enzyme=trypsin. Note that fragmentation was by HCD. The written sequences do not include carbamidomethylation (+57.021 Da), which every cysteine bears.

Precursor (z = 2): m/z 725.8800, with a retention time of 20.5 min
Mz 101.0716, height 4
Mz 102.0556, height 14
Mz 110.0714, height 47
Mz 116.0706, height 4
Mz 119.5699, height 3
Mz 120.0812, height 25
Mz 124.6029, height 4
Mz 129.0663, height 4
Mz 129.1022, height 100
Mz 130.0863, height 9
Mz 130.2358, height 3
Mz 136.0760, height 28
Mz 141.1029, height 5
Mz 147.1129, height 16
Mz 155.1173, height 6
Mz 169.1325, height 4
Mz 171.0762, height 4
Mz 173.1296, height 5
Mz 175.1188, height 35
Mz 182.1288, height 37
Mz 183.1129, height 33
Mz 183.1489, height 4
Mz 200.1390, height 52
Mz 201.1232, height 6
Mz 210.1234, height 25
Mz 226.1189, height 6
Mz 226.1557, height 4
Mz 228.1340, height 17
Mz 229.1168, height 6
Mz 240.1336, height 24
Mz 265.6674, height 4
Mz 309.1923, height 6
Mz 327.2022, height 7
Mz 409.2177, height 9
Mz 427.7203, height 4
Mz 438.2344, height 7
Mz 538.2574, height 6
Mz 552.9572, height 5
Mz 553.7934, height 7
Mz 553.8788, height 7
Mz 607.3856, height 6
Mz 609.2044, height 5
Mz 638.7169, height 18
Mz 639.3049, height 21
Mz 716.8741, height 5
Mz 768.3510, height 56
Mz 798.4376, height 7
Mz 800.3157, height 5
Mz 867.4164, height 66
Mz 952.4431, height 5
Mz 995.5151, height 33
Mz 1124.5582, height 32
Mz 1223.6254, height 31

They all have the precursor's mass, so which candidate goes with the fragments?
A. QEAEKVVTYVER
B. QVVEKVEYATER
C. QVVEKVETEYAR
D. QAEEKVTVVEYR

C = QVVEKVETEYAR.

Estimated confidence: confident
Explained peaks: 101.0716 a1 | 102.0556 Imm-E | 136.0760 Imm-Y | 175.1188 y1 | 200.1390 a2 | 201.1232 internal VE-CO | 210.1234 b2-H2O | 228.1340 b2 | 229.1168 internal VE | 309.1923 b3-H2O | 327.2022 b3 | 409.2177 y3 | 438.2344 b4-H2O | 538.2574 y4 | 639.3049 y5 | 716.8741 precursor-H2O^2 | 768.3510 y6 | 867.4164 y7 | 995.5151 y8 | 1124.5582 y9 | 1223.6254 y10